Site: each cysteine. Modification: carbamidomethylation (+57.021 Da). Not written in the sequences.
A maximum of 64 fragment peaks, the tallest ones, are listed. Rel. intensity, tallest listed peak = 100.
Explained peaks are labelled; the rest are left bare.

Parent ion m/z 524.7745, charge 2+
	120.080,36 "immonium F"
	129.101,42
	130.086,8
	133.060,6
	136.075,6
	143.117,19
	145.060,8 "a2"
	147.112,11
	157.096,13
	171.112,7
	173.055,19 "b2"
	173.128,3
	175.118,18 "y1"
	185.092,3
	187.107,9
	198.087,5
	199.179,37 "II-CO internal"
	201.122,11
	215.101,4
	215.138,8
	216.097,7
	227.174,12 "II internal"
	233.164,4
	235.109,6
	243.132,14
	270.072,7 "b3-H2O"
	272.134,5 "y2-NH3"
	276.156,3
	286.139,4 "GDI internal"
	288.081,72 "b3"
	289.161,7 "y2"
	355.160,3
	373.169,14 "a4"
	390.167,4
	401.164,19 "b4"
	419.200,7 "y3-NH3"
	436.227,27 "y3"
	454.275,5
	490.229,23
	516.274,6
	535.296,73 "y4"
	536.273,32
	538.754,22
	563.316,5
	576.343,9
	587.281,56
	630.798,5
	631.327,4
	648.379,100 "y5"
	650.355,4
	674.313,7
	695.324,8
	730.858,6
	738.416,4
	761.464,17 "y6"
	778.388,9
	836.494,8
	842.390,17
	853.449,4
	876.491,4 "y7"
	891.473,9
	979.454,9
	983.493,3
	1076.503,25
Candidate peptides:
1) DGDIIVFNR - firm, 99%
Theoretical neutral mass: 1047.5349 Da
Error: -0.4 ppm
Share of listed intensity explained: 50%
Protein: DNA-directed RNA polymerase II subunit RPB1 (ama-1, P16356)

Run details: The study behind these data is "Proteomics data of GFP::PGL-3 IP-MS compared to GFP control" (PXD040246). Organism(s): Caenorhabditis elegans. The sample: material: embryos; treatment: heat stress (26 °C); extract: GFP-Trap immunoprecipitation. The digestion used trypsin. Instrument and fragmentation method: Orbitrap Exploris 480, HCD.